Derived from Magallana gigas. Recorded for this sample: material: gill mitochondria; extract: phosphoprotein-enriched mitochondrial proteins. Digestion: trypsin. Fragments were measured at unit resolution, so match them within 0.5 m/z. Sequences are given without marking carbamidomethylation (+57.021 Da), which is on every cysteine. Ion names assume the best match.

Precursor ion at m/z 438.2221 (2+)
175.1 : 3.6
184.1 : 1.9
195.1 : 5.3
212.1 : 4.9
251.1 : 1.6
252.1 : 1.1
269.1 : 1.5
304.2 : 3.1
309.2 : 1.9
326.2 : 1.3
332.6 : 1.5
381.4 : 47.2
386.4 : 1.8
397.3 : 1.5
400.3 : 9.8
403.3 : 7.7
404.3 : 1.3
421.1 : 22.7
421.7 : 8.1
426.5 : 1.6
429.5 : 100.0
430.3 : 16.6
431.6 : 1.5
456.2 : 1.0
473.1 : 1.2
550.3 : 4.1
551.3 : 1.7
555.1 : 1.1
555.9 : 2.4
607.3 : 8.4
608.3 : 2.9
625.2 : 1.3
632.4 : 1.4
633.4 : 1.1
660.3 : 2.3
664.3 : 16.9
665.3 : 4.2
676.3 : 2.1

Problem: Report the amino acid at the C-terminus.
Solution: Arginine [R].

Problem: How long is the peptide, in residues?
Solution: Number of residues: 8.

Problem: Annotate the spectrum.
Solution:
mz,ion
429.5,precursor-H2O++
381.4,y7++
664.3,y6
607.3,y5
403.3,y3
195.1,b2-NH3
212.1,b2
665.3,y6 13C
550.3,y4
175.1,y1
608.3,y5 13C
551.3,y4 13C
404.3,y3 13C

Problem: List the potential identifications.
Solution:
1. NPGGFVER (confidence 99%)

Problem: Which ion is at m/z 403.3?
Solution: m/z 403.3 is identified as y3, representing the last 3 residues (VER), charge 1+.

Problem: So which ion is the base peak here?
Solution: m/z 429.5 = precursor-H2O++; the whole peptide after loss of water.

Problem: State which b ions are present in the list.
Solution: b2.

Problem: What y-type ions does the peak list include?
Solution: y1, y3, y4, y5, y6 and y7.